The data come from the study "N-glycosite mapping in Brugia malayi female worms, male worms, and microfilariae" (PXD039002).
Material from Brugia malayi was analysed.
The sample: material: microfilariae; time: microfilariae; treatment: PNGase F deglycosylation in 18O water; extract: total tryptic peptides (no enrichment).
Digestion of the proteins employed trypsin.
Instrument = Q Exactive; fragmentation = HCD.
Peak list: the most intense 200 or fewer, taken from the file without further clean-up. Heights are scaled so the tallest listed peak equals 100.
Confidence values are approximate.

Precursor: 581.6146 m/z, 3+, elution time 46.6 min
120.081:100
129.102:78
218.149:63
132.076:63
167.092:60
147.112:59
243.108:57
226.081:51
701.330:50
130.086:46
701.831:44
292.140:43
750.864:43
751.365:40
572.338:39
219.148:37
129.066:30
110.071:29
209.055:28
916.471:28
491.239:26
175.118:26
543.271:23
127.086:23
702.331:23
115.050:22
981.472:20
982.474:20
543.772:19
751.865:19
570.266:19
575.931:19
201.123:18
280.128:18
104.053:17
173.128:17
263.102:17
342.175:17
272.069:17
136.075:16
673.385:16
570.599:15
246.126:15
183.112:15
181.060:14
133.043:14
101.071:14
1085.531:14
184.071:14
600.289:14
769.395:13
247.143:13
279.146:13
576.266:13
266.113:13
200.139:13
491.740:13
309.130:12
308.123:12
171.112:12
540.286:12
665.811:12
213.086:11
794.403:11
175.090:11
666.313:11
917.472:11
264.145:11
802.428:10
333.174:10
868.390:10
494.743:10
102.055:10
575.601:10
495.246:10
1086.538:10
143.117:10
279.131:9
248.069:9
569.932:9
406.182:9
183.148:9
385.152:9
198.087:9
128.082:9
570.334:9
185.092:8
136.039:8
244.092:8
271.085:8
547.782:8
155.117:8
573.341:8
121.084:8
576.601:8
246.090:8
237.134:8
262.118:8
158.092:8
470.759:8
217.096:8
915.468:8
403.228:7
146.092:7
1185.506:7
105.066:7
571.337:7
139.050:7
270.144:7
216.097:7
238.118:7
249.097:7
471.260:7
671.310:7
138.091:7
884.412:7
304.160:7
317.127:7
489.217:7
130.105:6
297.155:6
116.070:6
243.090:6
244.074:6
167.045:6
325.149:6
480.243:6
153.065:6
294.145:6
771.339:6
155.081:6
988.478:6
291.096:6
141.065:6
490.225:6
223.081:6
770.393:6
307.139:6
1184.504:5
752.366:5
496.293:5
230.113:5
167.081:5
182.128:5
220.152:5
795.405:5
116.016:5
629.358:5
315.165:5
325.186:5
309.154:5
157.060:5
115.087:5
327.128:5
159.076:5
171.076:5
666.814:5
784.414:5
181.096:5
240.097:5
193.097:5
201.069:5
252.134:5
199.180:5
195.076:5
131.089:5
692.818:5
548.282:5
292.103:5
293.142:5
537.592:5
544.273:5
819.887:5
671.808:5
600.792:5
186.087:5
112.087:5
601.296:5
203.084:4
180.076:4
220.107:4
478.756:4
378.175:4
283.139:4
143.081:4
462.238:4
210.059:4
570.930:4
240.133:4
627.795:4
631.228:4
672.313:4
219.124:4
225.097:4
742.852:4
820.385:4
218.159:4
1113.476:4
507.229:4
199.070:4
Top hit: NQVAMNPH(cam)NTVFDAK
Chance of being right: 90%
Modified residues: carbamidomethylation on H8
Elemental formula: C74H115N23O24S
Share of listed intensity explained: 44%
Backbone bonds with an ion: 11 of 14
Species: Brugia malayi
Neutral mass: 1741.822 Da
Annotated peaks: 101.071 imm Q, 104.053 imm M, 110.071 imm H, 120.081 imm F, 121.084 imm F 13C, 129.102 y1-H2O, 130.086 y1-NH3, 130.105 y1-H2O 13C, 131.089 y1-NH3 13C, 147.112 y1, 167.092 y3++, 200.139 y2-H2O, 201.123 y2-NH3, 218.149 y2, 225.097 b2-H2O, 226.081 b2-NH3, 243.108 b2, 315.165 y3-H2O, 317.127 int(AMN), 325.149 b3-NH3, 333.174 y3, 342.175 b3, 406.182 int(NPH(cam)), 480.243 y4, 494.743 y8++, 495.246 y8++ 13C, 507.229 int(PH(cam)NT), 543.271 y9++, 543.772 y9++ 13C, 544.273 y9++ 13C2, 575.931 parent-NH3+++, 576.266 parent-NH3+++ 13C, 576.601 parent-NH3+++ 13C2, 600.289 y10++, 600.792 y10++ 13C, 601.296 y10++ 13C2, 665.811 y11++, 666.313 y11++ 13C, 666.814 y11++ 13C2, 692.818 y12-NH3++, 701.330 y12++, 701.831 y12++ 13C, 702.331 y12++ 13C2, 750.864 y13++, 751.365 y13++ 13C, 751.865 y13++ 13C2, 752.366 y13++ 13C3, 794.403 y7, 795.405 y7 13C, 988.478 y8, 1085.531 y9, 1086.538 y9 13C